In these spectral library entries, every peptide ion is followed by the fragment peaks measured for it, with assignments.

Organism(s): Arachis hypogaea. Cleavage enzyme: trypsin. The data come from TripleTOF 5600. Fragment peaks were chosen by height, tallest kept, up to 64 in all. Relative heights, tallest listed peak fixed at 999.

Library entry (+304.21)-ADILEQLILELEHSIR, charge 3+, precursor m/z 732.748
1222.750 94
1222.695 70 (y10)
1110.671 159
1109.686 100
1109.622 113 (y9)
1088.633 90 (b7 iso1)
1087.648 77
1087.632 76 (b7)
1070.615 70 (b7-NH3)
996.601 314
996.573 149
996.546 391 (y8)
996.526 290
978.531 69 (y8-H2O)
976.565 87
975.538 107
974.591 166
974.550 500 (b6)
884.488 113
883.516 153
883.466 316 (y7)
865.456 147 (y7-H2O)
863.536 76
846.502 278
846.490 94 (b5)
808.533 130
754.454 166
754.413 214 (y6)
717.474 107
717.442 487 (b4)
717.429 74
711.471 74
641.339 201 (y5)
604.368 880 (b3)
604.341 118
588.283 66
512.293 180 (y4)
495.264 89 (y4-NH3)
491.273 999 (b2)
451.318 184
449.207 76
380.188 119
375.231 107 (y3)
372.187 73
356.222 75
315.174 71
305.215 76 (tag ion)
288.202 88 (y2)
259.087 77
255.089 89
243.128 197
240.096 85
227.172 83
219.189 107
215.135 126
201.179 118
199.178 77
191.103 76
183.146 77
175.115 167
159.084 70
136.070 96
129.062 78
110.068 130
P(correct): 99%